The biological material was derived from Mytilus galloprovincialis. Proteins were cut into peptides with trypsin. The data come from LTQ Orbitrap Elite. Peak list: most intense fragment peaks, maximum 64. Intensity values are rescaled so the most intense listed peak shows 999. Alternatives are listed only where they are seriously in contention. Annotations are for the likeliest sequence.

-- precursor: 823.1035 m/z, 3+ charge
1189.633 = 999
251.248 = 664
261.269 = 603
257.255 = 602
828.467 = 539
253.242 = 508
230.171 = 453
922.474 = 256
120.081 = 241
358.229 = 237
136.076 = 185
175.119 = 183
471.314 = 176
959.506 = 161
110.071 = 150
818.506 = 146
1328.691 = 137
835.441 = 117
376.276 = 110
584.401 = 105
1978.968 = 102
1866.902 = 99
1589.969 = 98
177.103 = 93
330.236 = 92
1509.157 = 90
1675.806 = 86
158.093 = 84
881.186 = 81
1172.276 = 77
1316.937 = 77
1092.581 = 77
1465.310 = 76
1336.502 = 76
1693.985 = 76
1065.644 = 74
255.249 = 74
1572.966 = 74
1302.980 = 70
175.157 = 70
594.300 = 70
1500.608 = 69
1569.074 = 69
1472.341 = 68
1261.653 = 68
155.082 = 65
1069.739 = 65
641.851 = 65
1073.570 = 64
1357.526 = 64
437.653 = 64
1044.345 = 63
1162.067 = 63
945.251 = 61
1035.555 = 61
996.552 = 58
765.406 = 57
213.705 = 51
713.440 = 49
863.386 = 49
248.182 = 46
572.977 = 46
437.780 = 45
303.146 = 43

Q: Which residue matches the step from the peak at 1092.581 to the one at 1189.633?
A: Delta = 97.052; match: proline (P) (residue mass 97.053).

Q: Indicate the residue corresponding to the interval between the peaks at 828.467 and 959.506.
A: The two peaks differ by 131.039; this matches methionine (M), residue mass 131.040.

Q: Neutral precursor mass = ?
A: A neutral mass of 2466.289 Da follows from (m/z − 1.00728) × 3.

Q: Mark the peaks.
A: 175.12: y1 +R, 594.30: y6, 835.44: y9 +AGI, 922.47: y10 +S, 1035.56: y11 +L, 1092.58: y12 +G, 1189.63: y13 +P, 358.23: b1 +(+229.16)-Q, 471.31: b2 +L, 584.40: b3 +L, 713.44: b4 +E, 828.47: b5 +D, 959.51: b6 +M, 1073.57: b19++, 158.09: y1-NH3, 1978.97: y19-H2O, 1261.65: b8-NH3, 330.24: a1, 155.08: internal-PG, 120.08: imm(F), 136.08: imm(Y), 230.17: tag ion

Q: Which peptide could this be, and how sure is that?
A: (+229.16)-QLLEDMYRPGLSAGISGAGFR
Confidence: near certain

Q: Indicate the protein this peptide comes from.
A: Pericentriolar material 1 protein (MGAL_10B075933, A0A8B6DK06), residues 1241 to 1261.